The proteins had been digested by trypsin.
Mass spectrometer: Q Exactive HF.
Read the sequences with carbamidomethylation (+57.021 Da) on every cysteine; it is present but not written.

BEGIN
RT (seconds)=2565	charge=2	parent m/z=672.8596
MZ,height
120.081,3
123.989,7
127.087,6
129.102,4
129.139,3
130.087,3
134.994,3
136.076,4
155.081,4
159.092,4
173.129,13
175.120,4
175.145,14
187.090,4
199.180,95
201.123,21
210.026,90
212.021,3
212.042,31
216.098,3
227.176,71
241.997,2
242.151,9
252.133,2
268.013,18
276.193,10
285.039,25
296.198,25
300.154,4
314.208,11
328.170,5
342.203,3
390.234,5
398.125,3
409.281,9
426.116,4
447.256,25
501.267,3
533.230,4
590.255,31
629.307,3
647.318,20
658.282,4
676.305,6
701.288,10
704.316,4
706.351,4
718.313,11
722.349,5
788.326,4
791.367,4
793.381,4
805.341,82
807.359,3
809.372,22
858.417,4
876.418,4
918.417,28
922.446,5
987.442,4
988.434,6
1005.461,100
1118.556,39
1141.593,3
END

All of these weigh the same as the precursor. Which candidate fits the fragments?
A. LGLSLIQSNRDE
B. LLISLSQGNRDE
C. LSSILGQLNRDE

The answer is B. Count the b and y ions that match: 1 for A, 8 for B and 2 for C.

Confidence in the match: 99%
Peak annotations:
ion	m/z
y4	533.230
y5	590.255
y6	718.313
y7	805.341
y8	918.417
y9	1005.461
y10	1118.556
b2	227.176
y6-NH3	701.288
y7-NH3	788.326
y9-H2O	987.442
y9-NH3	988.434
b4-H2O	409.281
a2	199.180
internal-IS-CO	173.129
internal-IS	201.123
internal-SQ	216.098
internal-LIS-H2O	296.198
internal-LIS	314.208